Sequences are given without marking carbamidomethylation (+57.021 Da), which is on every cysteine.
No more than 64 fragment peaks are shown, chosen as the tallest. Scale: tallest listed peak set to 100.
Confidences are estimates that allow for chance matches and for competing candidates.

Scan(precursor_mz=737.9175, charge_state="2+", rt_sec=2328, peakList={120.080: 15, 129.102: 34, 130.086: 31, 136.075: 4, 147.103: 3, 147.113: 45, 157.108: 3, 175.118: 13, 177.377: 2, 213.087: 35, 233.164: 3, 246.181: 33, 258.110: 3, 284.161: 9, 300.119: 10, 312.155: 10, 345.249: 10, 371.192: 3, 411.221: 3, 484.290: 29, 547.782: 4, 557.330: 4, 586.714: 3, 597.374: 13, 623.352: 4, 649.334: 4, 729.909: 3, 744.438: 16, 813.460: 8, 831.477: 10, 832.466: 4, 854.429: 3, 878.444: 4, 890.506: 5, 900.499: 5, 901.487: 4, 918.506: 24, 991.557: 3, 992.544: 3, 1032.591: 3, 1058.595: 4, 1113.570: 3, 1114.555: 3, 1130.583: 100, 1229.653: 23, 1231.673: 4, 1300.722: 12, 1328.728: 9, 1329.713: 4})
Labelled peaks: 147.113: y1+ +K | 246.181: y2+ +V | 345.249: y3+ +V | 557.330: y5+ +PD | 991.557: y9+ | 484.290: b4+ | 597.374: b5+ +L | 744.438: b6+ +F | 831.477: b7+ +S | 918.506: b8+ +S | 1130.583: b10+ +PD | 1229.653: b11+ +V | 1328.728: b12+ +V | 129.102: y1-H2O+ | 130.086: y1-NH3+ | 1300.722: y12-H2O+ | 813.460: b7-H2O+ | 900.499: b8-H2O+ | 901.487: b8-NH3+ | 1113.570: b10-NH3+ | 890.506: a8+ | 213.087: int PD | 300.119: int SPD | 312.155: int PDV | 411.221: int PDVV | 120.080: immonium F
Ranking:
  RVIDLFSSPDVVK	99%
PTMs: none
Molecular formula: C67H111N17O20
Calculated mass: 1473.8191 Da
Error: +0.9 ppm
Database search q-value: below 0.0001
Neutral mass: 1473.820 Da

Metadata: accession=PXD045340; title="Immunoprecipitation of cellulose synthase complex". Source organism: Arabidopsis thaliana. Conditions of this sample: material: seedlings; genotype: expressing LTi6b-GFP; treatment: control bait LTi6b-GFP; time: 10 days old; extract: GFP-Trap immunoprecipitation, on-bead trypsin digest. Proteins were cut into peptides with trypsin. Spectra were acquired by HCD fragmentation; the instrument was Q Exactive.